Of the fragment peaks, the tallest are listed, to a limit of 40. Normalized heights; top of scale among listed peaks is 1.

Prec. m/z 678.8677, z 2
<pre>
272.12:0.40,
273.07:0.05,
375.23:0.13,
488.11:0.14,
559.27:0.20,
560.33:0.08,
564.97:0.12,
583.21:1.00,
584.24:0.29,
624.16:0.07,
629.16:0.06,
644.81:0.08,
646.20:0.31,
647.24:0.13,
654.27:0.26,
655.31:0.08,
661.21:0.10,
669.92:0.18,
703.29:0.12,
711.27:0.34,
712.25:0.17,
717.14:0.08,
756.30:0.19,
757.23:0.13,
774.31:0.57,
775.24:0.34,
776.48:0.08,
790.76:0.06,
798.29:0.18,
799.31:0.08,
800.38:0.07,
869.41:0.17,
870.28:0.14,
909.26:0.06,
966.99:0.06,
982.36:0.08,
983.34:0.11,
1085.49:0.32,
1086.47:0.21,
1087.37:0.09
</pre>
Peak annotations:
y2 +PR 272.12
y5 +PDV 583.21
y6 +A 654.27
y7 +G 711.27
y8 +S 798.29
y9 +A 869.41
y10 +I 982.36
b4 375.23
b5 +I 488.11
b6 +A 559.27
b7 +S 646.20
b8 +G 703.29
b9 +A 774.31
b12 +PDV 1085.49
b7-NH3 629.16
b9-H2O 756.30
p-H2O 2+ 669.92
b6 13C 560.33
y5 13C 584.24
b7 13C 647.24
y6 13C 655.31
y7 13C 712.25
b9 13C 775.24
y8 13C 799.31
b12 13C 1086.47
ID: GFAVIASGAPDVPR
P(correct): 99%
Other possibilities: nothing close
Chemical formula: C61H97N17O18
Calculated monoisotopic mass: 1355.7197 Da
Precursor error: +0.8 ppm
Intensity explained: 82%
Bond coverage: 7 of 13
Neutral mass: 1355.721 Da
Stretches of unproven order: G1-V4, P10-V12, P13-R14

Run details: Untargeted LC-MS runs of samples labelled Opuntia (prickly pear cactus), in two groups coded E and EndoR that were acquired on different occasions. Enzyme: trypsin. The spectra were recorded with CID fragmentation. The fragment scans are low resolution (about ±0.5 m/z).